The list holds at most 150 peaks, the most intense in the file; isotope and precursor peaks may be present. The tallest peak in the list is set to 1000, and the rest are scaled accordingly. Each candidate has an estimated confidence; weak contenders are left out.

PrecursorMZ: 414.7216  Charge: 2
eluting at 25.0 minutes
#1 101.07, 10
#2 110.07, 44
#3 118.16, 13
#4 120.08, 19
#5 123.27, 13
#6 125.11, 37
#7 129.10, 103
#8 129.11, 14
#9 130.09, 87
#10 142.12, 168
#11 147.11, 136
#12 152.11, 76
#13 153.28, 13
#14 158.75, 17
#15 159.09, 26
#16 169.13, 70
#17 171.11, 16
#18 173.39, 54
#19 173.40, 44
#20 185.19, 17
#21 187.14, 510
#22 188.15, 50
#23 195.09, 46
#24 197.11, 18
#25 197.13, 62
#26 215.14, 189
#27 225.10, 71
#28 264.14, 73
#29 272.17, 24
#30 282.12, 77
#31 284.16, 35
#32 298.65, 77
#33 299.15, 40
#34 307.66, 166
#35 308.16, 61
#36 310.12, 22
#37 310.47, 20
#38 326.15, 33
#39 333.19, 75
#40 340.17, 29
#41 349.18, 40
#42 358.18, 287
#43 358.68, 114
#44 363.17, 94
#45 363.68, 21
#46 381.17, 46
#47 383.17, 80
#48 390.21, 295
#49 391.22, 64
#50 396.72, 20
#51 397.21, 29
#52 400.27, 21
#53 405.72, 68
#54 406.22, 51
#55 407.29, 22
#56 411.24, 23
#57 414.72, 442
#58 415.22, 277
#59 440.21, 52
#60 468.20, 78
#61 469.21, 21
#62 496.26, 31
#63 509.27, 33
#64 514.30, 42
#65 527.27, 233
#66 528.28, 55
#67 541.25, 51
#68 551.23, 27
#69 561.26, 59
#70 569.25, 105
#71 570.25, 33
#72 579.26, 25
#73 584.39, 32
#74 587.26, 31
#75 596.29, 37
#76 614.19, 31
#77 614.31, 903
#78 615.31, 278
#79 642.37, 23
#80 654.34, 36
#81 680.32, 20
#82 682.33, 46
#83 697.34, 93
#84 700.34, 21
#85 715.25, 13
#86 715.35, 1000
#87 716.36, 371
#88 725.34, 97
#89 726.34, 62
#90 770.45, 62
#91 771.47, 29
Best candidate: LTSHGWK - 99%
Formula: C38H57N11O10
Precursor error: -0.4 ppm
Explained intensity: 80%
Bonds covered: 6 of 6
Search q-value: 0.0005
Protein: Bacterial extracellular solute-binding protein (FEAC_09250, A0A0D8FVB3)
Residues: 414-420
Taxon: Ferrimicrobium acidiphilum
Cleavage: one end was not made by the enzyme
Interpreted peaks:
147.11	y1 +K
333.19	y2 +W
390.21	y3 +G
527.27	y4 +H
264.14	y4^2
614.31	y5 +S
307.66	y5^2
715.35	y6 +T
358.18	y6^2
215.14	b2 +LT
496.26	b5 +SHG
682.33	b6 +W
129.10	y1-18
130.09	y1-17
596.29	y5-18
298.65	y5-18^2
697.34	y6-18
349.18	y6-18^2
197.13	b2-18
284.16	b3-18
187.14	a2
654.34	a6
405.72	precursor-18^2
414.72	precursor^2
195.09	int. HG
197.11	int. SH-28
225.10	int. SH
282.12	int. SHG
326.15	int. TSH
381.17	int. HGW
383.17	int. TSHG
468.20	int. SHGW
110.07	imm. H
159.09	imm. W
188.15	a2 isotope
299.15	y5-18^2 isotope
308.16	y5^2 isotope
358.68	y6^2 isotope
391.22	y3 isotope
406.22	precursor-18^2 isotope
415.22	precursor^2 isotope
469.21	int. SHGW isotope
528.28	y4 isotope
615.31	y5 isotope
716.36	y6 isotope

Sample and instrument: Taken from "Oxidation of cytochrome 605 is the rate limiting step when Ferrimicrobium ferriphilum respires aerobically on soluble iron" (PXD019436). Organism: Ferrimicrobium acidiphilum DSM 19497. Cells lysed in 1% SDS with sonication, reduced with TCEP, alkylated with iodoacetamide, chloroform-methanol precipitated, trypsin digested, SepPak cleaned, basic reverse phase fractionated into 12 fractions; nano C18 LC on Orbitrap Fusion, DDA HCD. Digestion of the proteins employed trypsin. These are HCD spectra acquired on Orbitrap Fusion.